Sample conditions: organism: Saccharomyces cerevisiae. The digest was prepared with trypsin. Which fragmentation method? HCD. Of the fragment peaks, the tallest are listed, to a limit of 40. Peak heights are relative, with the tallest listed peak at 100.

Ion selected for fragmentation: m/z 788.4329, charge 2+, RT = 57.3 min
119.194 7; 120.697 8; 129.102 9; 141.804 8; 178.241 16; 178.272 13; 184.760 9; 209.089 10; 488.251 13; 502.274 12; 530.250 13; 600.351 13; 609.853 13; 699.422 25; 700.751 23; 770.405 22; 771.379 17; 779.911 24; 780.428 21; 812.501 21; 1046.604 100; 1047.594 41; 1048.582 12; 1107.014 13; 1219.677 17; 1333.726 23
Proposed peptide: NKDTAPHIVVATPGR
Probability: 0.90
Other contenders: none in contention
Formula: C68H114N22O21 | Precursor error: -1.0 ppm | Share of listed intensity explained: 46% | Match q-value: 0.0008 | Precursor neutral mass: 1574.851 Da | Order not fixed by the main ion series: N1-K2, T4-A5, P6-H7, V10-R15
Interpreted peaks:
119.194 7 "none"; 120.697 8 "none"; 129.102 9 "none"; 141.804 8 "none"; 178.241 16 "none"; 178.272 13 "none"; 184.760 9 "none"; 209.089 10 "none"; 488.251 13 "none"; 502.274 12 "none"; 530.250 13 "b5"; 600.351 13 "y6"; 609.853 13 "y12^2"; 699.422 25 "y7"; 700.751 23 "none"; 770.405 22 "none"; 771.379 17 "none"; 779.911 24 "precursor-NH3^2"; 780.428 21 "none"; 812.501 21 "y8"; 1046.604 100 "y10"; 1047.594 41 "none"; 1048.582 12 "none"; 1107.014 13 "none"; 1219.677 17 "none"; 1333.726 23 "y13"